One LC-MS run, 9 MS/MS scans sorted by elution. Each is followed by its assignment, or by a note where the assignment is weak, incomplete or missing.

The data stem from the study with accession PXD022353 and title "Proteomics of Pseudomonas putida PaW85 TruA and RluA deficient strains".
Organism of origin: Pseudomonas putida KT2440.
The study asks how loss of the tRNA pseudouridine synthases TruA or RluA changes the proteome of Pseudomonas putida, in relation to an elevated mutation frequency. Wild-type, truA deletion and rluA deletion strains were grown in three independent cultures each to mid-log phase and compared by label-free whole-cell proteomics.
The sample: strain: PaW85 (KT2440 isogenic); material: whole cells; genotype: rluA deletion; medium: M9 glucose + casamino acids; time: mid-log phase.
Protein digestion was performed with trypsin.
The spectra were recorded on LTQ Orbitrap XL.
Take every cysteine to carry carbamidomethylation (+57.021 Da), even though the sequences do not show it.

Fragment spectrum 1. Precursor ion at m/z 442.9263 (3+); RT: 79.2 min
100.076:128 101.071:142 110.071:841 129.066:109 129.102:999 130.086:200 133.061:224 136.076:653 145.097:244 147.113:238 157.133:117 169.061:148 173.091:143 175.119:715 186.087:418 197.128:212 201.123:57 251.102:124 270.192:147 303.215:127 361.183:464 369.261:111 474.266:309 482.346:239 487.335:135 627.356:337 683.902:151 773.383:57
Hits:
* RIVIAGGGQIGER selected as M+1: confident
Explained intensity: 33%
Protein: Trk system potassium uptake protein TrkA (trkA, Q88RR4)
Fragment assignments: {"Imm-Q": 101.071, "y1": 175.119, "int. AGG": 186.087, "b2": 270.192, "y3": 361.183, "b3": 369.261, "y4": 474.266, "b4": 482.346, "y8": 773.383}

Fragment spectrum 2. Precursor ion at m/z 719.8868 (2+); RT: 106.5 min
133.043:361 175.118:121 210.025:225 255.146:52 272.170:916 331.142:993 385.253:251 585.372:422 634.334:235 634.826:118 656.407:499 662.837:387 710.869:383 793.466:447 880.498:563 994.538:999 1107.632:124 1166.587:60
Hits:
* LGCINSHASLLPR selected as M+1: confident
Explained intensity: 95%
Protein: Methionyl-tRNA formyltransferase (fmt, Q88RR2)
Fragment assignments: {"Imm-C(cam)": 133.043, "y1": 175.118, "y2-NH3": 255.146, "y2": 272.170, "b3": 331.142, "y3": 385.253, "y5": 585.372, "y11(2+)": 634.334, "y6": 656.407, "y12(2+)": 662.837, "p-NH3(2+)": 710.869, "y7": 793.466, "y8": 880.498, "y9": 994.538, "y10": 1107.632, "b11": 1166.587}

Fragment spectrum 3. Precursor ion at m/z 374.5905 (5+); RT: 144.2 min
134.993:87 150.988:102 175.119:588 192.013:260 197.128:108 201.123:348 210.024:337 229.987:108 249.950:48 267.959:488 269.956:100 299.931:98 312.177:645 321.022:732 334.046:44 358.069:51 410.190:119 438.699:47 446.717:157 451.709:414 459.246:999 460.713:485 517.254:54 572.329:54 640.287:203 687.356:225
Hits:
* QLDHGRETLMDIFHR selected as M+1: fairly confident
Explained intensity: 49%
Protein: Glycosyl transferase, group 2 family protein (PP_1793, Q88LY3)
Fragment assignments: {"y1": 175.119, "y2": 312.177, "b7-NH3(2+)": 410.190, "y3": 459.246, "b8-NH3(2+)": 460.713, "b9-NH3(2+)": 517.254, "y4": 572.329, "b11-NH3(2+)": 640.287, "y5": 687.356}

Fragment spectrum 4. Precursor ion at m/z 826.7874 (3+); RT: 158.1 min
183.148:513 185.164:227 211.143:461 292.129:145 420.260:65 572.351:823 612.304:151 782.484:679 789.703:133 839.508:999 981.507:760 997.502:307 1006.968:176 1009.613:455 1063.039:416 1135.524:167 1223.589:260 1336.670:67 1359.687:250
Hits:
* LVGYAHAGVEPELMGLGPIPATRK selected as M+2: fairly confident
Explained intensity: 73%
Protein: Beta-ketothiolase BktB (bktB, Q88GH0)
Fragment assignments: {"int. PI-CO": 183.148, "a2": 185.164, "int. PI": 211.143, "int. GYA": 292.129, "y8(2+)": 420.260, "y5": 572.351, "b12(2+)": 612.304, "y7": 782.484, "y8": 839.508, "b10": 997.502, "y10": 1009.613, "b12": 1223.589, "b13": 1336.670}

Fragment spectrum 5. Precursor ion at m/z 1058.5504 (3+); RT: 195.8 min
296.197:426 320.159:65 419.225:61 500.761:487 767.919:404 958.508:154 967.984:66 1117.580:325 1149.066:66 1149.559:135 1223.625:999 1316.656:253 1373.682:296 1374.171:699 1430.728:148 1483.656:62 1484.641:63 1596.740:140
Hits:
* LTVIN(deam)GEPDGNFPNGIPNPLLPENRDLTR: tentative
* LTVINGEPDGNFPNGIPNPLLPENRDLTR selected as M+1: tentative
The extra dalton could be deamidation or an isotope peak.
Protein: phosphomannomutase (cpsG, Q88LZ9)
Fragment assignments for the leading candidate: {"b3-H2O": 296.197, "y8(2+)": 500.761, "y13(2+)": 767.919, "y20(2+)": 1117.580, "y22(2+)": 1223.625, "y24(2+)": 1316.656, "y25(2+)": 1374.171}

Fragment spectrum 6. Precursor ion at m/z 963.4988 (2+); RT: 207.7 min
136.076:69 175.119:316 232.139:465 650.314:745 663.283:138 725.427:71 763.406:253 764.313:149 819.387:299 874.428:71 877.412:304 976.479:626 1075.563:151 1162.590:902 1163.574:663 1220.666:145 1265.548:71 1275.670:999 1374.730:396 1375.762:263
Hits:
* SYGDKVLSVVLTGMGADGR selected as M+1: confident
Explained intensity: 76%
Protein: Protein-glutamate methylesterase/protein-glutamine glutaminase of group 1 operon (cheB1, Q88EW5)
Fragment assignments: {"Imm-Y": 136.076, "y1": 175.119, "y2": 232.139, "b6": 650.314, "y7": 663.283, "b7": 763.406, "y9": 877.412, "y10": 976.479, "y11": 1075.563, "y12": 1162.590, "y13": 1275.670, "y14": 1374.730}

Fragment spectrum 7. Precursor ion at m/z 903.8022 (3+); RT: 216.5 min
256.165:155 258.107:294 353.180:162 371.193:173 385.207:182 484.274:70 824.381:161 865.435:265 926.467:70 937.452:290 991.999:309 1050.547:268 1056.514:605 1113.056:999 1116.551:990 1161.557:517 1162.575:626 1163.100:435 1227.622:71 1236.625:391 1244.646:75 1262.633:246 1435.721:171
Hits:
* LAAEVLEMIEEHVKPGVTTEELDR selected as M+1: fairly confident
Explained intensity: 56%
Protein: Methionine aminopeptidase (map, Q88MI1)
Fragment assignments: {"b3": 256.165, "int. AAEV": 371.193, "b4": 385.207, "b5": 484.274, "b16-NH3(2+)": 865.435, "y16(2+)": 926.467, "y17(2+)": 991.999, "y18(2+)": 1056.514, "y19(2+)": 1113.056, "y10": 1116.551, "y11-NH3": 1227.622, "y11": 1244.646, "y22(2+)": 1262.633}

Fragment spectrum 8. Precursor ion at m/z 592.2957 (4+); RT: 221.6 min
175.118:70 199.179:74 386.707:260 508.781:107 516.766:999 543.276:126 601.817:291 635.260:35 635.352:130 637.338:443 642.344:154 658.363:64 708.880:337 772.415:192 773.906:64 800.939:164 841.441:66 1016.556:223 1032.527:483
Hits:
* FTQEEIASWAGLPYHELAFR selected as M+1: fairly confident
Explained intensity: 69%
Protein: Threonine synthase (thrC, Q88MU7)
Fragment assignments: {"y1": 175.118, "y6(2+)": 386.707, "y8(2+)": 516.766, "y10(2+)": 601.817, "b5": 635.260, "y5": 635.352, "y11(2+)": 637.338, "y6": 772.415, "y13(2+)": 773.906, "y8": 1032.527}

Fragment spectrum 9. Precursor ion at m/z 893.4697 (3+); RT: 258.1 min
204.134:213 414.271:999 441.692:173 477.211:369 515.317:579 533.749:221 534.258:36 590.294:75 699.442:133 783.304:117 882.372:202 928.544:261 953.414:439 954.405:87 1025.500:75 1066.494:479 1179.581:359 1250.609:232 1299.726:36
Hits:
* HAEAMENVALLAQEEITQAITPLGK selected as M+1: confident
Explained intensity: 98%
Protein: Transcriptional regulator (PP_0055, Q88RS4)
Fragment assignments: {"y2": 204.134, "y4": 414.271, "b8(2+)": 441.692, "b9(2+)": 477.211, "y5": 515.317, "b10(2+)": 533.749, "b11(2+)": 590.294, "y7": 699.442, "b7": 783.304, "b8": 882.372, "y9": 928.544, "b9": 953.414, "b19(2+)": 1025.500, "b10": 1066.494, "b11": 1179.581, "b12": 1250.609, "y12": 1299.726}